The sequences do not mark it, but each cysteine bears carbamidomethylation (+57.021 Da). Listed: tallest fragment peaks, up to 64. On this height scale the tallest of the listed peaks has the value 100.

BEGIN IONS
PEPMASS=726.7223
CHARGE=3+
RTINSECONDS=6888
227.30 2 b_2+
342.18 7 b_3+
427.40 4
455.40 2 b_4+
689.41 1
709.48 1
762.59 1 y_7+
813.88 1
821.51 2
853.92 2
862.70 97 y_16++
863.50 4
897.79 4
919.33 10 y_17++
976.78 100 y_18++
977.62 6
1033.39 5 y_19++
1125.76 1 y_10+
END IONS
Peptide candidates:
1. IIDIPSDVTVTFDGNHVTVK[+8.0142] 0.90
Calculated mass: 2177.1459 Da
Mass error: -0.4 ppm
Protein match: Large ribosomal subunit protein uL6 (rplF, A6QJ77)
Taxon: Staphylococcus aureus
Precursor neutral mass: 2177.145 Da
Order not shown by the fragments: P5-V10, T11-D13, G14-K20

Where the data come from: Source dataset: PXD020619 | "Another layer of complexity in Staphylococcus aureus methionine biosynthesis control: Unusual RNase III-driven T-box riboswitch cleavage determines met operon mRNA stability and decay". This one is from Staphylococcus aureus subsp. aureus str. Newman. Digest: trypsin. Fragmented using CID. Fragment tolerance: 0.5 m/z.